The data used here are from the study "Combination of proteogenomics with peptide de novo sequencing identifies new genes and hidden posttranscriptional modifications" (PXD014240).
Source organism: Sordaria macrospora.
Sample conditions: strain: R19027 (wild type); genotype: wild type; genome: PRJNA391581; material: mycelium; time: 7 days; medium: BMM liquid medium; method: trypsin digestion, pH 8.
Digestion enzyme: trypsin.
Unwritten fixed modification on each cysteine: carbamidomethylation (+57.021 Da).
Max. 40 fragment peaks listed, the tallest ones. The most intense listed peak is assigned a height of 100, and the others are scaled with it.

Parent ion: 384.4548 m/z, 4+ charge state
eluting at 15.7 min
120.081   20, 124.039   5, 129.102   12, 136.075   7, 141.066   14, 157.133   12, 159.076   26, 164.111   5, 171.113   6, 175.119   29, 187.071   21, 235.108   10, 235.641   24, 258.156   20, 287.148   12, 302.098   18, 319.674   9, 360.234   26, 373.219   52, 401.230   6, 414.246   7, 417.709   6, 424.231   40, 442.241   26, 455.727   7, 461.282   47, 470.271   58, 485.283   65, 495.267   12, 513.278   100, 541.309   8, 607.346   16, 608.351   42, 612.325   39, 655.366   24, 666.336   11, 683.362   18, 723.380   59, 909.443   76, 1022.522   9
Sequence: RTPSAIGEDFTGKR
Reliability: 99%
Theoretical neutral mass: 1533.7900 Da | Precursor mass error: +0.1 ppm | Protein: Hydantoinase (SMACR_01476, A0A8S8ZRW5) | Position in protein: 912-925 | Observed mass: 1533.790 Da
Fragment matches: 120.081 (immonium F), 141.066 (SA-H2O internal), 159.076 (SA internal), 171.113 (IG internal), 175.119 (y(1)), 187.071 (GE internal), 258.156 (b(2)), 302.098 (GED internal), 360.234 (y(3)), 414.246 (a(4)), 417.709 (y(7)-H2O++), 424.231 (b(4)-H2O), 442.241 (b(4)), 461.282 (y(4)), 485.283 (a(5)), 495.267 (b(5)-H2O), 513.278 (b(5)), 608.351 (y(5)), 723.380 (y(6)), 909.443 (y(8)), 1022.522 (y(9))
Apparently also in the isolation window: FRPPNAPPTR (3+), giving 373.219 (y(3)), 401.230 (b(3)), 470.271 (y(4)), 541.309 (y(5)), 612.325 (b(5)), 683.362 (b(6))